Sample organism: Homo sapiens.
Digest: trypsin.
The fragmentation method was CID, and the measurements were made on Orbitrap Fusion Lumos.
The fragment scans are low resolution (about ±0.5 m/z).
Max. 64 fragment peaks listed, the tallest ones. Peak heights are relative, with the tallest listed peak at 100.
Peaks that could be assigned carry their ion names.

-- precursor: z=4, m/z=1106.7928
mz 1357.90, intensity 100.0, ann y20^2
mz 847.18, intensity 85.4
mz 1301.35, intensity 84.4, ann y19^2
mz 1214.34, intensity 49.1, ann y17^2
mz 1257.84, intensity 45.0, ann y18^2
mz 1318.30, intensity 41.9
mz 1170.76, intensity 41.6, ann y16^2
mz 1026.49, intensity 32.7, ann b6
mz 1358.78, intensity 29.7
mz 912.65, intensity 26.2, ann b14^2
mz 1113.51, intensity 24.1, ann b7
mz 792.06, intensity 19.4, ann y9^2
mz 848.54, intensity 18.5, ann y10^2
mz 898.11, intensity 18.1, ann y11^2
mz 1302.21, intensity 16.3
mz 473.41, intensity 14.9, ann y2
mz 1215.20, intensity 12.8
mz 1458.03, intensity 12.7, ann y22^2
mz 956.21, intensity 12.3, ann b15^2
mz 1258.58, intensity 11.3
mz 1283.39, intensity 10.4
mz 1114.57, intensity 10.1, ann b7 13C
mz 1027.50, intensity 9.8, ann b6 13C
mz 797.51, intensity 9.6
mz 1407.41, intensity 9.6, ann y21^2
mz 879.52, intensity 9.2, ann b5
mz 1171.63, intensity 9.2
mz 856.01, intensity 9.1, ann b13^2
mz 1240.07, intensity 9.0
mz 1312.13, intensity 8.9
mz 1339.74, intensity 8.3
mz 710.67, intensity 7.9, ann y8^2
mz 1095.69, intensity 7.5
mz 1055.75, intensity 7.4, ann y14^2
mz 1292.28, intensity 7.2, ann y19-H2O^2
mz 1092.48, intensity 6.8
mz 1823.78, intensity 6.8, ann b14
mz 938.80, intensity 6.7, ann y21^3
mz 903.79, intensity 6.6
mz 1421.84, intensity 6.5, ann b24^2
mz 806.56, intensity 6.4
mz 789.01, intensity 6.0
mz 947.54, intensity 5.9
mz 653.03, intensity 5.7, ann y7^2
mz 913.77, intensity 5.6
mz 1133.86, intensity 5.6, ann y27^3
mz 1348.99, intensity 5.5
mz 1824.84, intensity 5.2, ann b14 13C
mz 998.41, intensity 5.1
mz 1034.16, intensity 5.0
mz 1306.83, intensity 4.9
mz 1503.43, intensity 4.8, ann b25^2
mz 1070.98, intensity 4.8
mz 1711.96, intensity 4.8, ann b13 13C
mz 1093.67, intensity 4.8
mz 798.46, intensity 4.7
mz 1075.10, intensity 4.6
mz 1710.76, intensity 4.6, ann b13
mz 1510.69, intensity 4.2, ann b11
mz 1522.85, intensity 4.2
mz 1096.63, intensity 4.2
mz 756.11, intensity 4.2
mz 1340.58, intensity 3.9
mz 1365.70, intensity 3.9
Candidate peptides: {"(+229.16)-INC(+57.02)FDFSPNGETVISSSDDDSIVLYDC(+57.02)QEGK(+229.16)PK(+229.16)": "99%"}
Modified residues: a TMT 6/10/11-plex tag on the N-terminus, carbamidomethylation on C3, carbamidomethylation on C27, a TMT 6/10/11-plex tag on K31 and a TMT 6/10/11-plex tag on K33
Elemental formula: C183[13C]12H302N43[15N]3O66S2
Precursor mass error: -0.5 ppm
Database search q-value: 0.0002
Protein match: WD repeat-containing protein 82 (WDR82, Q6UXN9)
Residues: 24-56
Precursor neutral mass: 4423.142 Da